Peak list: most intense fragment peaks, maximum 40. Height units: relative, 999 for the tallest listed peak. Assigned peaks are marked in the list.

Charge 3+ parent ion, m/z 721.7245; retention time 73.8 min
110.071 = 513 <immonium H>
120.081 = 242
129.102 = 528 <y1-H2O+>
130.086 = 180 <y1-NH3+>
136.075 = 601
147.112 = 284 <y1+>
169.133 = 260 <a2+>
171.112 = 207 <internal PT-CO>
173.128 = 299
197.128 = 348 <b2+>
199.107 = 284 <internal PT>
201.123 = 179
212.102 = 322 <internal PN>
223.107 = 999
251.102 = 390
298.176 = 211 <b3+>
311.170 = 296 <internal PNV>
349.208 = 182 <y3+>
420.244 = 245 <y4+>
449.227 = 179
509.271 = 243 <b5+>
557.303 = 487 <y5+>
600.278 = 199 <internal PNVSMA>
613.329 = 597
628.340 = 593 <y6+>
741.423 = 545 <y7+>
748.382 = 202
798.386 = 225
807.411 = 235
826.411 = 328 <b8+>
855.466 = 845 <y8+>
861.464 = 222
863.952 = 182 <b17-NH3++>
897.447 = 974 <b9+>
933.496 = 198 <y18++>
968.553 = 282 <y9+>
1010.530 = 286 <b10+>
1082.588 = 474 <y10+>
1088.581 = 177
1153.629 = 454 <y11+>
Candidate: VPTPNVSMAIANLNLAHATTK (prob. 95%)
Modified residues: none
Molecular formula: C94H159N27O29S
Calculated mass: 2162.1518 Da
Mass error: -0.0 ppm
Matched intensity: 69%
Backbone bonds with an ion: 15 of 20
Protein: Glyceraldehyde 3-phosphate dehydrogenase (VC_A0843, Q9KLA3)
Taxon: Vibrio cholerae
Observed mass: 2162.152 Da

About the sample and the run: The sample material stems from Vibrio cholerae O1 biovar El Tor str. N16961. Cleaved with trypsin. Spectra from Q Exactive Plus, fragmentation method HCD.